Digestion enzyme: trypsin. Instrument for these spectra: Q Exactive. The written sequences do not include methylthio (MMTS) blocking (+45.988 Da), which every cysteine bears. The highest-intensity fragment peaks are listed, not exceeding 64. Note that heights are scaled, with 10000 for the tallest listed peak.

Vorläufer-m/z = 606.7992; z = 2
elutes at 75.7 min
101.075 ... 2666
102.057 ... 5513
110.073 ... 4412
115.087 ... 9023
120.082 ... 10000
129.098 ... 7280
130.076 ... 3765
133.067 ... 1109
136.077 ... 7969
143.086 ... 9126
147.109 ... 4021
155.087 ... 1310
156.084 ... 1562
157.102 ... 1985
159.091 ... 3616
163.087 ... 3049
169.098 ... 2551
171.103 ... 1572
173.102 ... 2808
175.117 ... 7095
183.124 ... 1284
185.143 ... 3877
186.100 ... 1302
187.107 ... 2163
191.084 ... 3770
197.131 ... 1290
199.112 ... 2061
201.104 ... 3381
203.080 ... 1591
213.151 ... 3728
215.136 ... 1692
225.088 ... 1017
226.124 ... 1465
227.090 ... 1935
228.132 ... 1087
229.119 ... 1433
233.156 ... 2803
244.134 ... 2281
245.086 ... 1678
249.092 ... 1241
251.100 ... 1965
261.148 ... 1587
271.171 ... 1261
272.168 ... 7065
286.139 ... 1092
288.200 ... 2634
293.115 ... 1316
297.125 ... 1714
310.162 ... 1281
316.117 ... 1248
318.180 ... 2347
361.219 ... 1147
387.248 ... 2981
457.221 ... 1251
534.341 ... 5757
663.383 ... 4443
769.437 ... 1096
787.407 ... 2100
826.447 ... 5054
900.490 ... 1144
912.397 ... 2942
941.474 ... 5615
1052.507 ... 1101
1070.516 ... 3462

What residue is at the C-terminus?
That is arginine (R).

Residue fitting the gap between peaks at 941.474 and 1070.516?
The gap equals 129.042 and corresponds to glutamate (E), which has a residue mass of 129.043.

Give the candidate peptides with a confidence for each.
AAEDYEFVIR
Confidence in the match: secure
Alternative assignments: none in contention

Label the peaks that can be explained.
115.09 -> a2, 120.08 -> imm F, 136.08 -> imm Y, 175.12 -> y1, 288.20 -> y2, 316.12 -> internal-AED, 534.34 -> y4, 663.38 -> y5, 826.45 -> y6, 941.47 -> y7, 1052.51 -> y8-H2O, 1070.52 -> y8

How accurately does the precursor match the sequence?
Using the theoretical m/z of 606.7984, one obtains an error of +1.3 ppm.

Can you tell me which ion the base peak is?
m/z 120.082 corresponds to imm F, i.e. the immonium ion of phenylalanine.

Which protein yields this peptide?
Probable 6-phosphogluconolactonase (KY290_000513, A0ABQ7WLP8), residues 124 to 133 (shared; other genes: 3).